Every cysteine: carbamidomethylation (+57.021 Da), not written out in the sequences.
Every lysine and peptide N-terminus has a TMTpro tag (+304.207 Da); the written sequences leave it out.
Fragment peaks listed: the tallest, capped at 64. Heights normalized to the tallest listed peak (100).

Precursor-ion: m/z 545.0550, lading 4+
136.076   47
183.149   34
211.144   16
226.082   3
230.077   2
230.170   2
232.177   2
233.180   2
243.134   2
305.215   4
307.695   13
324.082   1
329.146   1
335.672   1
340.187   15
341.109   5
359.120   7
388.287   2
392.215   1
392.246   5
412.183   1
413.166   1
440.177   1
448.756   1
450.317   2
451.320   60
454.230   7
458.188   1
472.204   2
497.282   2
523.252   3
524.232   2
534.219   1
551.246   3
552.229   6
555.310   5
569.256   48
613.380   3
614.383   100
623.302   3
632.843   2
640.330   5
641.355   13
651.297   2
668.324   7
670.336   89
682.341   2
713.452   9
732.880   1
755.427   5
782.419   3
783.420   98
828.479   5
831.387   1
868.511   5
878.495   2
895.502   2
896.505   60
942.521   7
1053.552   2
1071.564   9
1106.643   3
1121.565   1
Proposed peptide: SYDLLPIENDVYK
ID confidence: 99%
Other contenders: nothing close
Molecular formula: C88[13C]14H159N17[15N]4O30 | Calculated monoisotopic mass: 2176.1913 Da | Precursor error: -0.2 ppm | Share of listed intensity explained: 92% | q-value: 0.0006 | Protein match: Syntaxin-binding protein 1 (Stxbp1, O08599) | Residues: 253-265 | Observed mass: 2176.191 Da | Order not shown by the fragments: P6-I7
Fragment assignments: immonium Y (136.076); internal LP-CO (183.149); internal LP (211.144); internal ND (230.077); internal IE (243.134); intact tag (305.215); y(2)^2 (307.695); internal NDV (329.146); internal PIE (340.187); internal END-H2O (341.109); internal END (359.120); b(1) (392.246); y(1) (451.320); internal PIEN (454.230); internal ENDV (458.188); internal IEND (472.204); b(2) (555.310); internal PIEND (569.256); y(2) (614.383); y(8)-NH3^2 (632.843); y(8)^2 (641.355); internal PIENDV (668.324); b(3) (670.336); y(3) (713.452); a(4) (755.427); b(4) (783.420); y(4) (828.479); a(5) (868.511); b(5)-H2O (878.495); b(5) (896.505); y(5) (942.521); y(6)-H2O (1053.552); y(6) (1071.564); b(7) (1106.643)

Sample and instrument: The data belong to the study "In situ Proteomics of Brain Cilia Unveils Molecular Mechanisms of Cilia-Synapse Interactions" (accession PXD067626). The sample comes from Mus musculus. The sample: extract: streptavidin-enriched biotinylated proteins; fraction: fraction 4. Peptides were produced with trypsin as the protease. Fragmentation was done with HCD.